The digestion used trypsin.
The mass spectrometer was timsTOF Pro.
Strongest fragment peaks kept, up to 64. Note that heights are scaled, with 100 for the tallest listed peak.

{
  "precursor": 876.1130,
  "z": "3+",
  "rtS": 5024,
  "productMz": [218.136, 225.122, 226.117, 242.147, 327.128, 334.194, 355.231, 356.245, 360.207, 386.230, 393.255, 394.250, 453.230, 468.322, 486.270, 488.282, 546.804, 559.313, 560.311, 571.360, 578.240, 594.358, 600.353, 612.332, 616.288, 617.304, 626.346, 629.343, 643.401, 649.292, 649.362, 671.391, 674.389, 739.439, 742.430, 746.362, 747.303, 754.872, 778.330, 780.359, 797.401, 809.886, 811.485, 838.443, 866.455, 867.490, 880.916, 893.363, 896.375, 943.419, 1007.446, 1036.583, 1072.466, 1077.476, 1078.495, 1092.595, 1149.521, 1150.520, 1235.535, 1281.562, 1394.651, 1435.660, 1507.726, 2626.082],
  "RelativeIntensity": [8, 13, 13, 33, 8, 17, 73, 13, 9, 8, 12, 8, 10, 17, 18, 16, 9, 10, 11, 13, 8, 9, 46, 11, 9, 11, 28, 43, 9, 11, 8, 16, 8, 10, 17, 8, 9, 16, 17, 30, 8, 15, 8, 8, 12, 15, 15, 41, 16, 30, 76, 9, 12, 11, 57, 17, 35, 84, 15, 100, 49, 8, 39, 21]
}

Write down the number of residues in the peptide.
Its length is 23 residues.

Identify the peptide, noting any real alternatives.
  IQDVGLLQPAGVTVYEYYAQENR (near certain)

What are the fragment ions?
b2	242.147
y7	943.419
y6	780.359
b6	626.346
b11	1092.595
b8	867.490
y9	1235.535
b2-NH3	225.122
y8	1072.466
y5	617.304
b7	739.439
y11	1435.660

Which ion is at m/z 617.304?
m/z 617.304 = y5; the last 5 residues (AQENR), charge 1+.

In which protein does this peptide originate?
Complement C3-like (LOC115178882, A0A674EEZ3, Salmo trutta), residues 1452 to 1474.

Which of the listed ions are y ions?
y5, y6, y7, y8, y9 and y11.